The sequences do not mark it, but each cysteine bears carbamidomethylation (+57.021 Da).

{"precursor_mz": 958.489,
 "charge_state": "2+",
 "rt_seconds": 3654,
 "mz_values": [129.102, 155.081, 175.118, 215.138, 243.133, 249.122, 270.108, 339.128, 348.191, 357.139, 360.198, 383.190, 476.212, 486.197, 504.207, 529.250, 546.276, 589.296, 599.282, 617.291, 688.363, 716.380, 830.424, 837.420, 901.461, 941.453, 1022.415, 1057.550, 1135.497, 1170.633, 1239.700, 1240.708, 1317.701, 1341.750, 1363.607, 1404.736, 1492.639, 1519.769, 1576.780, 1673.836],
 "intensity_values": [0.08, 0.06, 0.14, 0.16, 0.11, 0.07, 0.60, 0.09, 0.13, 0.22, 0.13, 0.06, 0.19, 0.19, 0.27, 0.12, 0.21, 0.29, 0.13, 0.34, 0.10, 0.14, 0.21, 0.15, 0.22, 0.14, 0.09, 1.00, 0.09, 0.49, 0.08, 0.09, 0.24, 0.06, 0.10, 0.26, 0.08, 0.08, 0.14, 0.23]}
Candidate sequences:
1) LEPGDSFLVGANGIWGQR - near certain
Modifications: none
Matched intensity: 76%
Bond coverage: 13 of 17
Protein match: Alanine--glyoxylate aminotransferase (AGXT, P21549)
Protein positions: 94-111
Organism: Homo sapiens
Observed mass: 1914.963 Da
Residues the ladder does not order: L1-E2, V9-G10, G13-I14, G16-Q17
Identified fragments: 1057.550 = y10; 270.108 = int PGD; 1170.633 = y11; 617.291 = int PGDSFL; 504.207 = int PGDSF; 1404.736 = y13; 1317.701 = y12; 1673.836 = y16; 901.461 = y8; 357.139 = int PGDS; 546.276 = y4; 830.424 = y7; 215.138 = a2; 837.420 = y16++; 716.380 = y6; 175.118 = y1; 941.453 = y9-NH3; 1576.780 = y15; 360.198 = y3; 348.191 = int SFL; 529.250 = y4-NH3; 243.133 = b2; 1519.769 = y14; 155.081 = int PG

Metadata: Sample species: Homo sapiens. Experimental condition: clinical group: histologically normal; time: fetal; material: liver; extract: basic reversed-phase peptide fractionation; method: basic reversed-phase fractionation, LTQ Orbitrap Elite; fraction: 01. The spectra were recorded with HCD fragmentation.